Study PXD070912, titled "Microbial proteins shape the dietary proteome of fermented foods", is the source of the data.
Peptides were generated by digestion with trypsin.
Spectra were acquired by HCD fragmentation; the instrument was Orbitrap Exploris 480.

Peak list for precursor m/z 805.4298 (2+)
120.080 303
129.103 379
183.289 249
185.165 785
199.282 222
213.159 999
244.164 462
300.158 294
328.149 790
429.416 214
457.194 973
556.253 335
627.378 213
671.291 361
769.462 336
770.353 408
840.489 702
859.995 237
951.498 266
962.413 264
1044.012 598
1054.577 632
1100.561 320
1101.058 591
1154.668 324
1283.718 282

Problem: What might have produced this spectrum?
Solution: (ac)-ADVEVDVAAAAAAGLPK [99%]

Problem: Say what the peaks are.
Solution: y1-H2O at 129.103; y2 at 244.164; a3 at 300.158; b3 at 328.149; b4 at 457.194; b5 at 556.253; y7 at 627.378; b6 at 671.291; y9 at 769.462; b7 at 770.353; y10 at 840.489; y12 at 1054.577

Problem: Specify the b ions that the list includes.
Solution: b3, b4, b5, b6 and b7.

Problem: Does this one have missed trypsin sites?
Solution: Zero missed sites.

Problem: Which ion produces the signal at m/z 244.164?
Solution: That's y2 at m/z 244.164, in other words the last 2 residues (PK), charge 1+.

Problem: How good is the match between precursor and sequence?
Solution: We calculate m/z 805.4252, so the error is +5.7 ppm.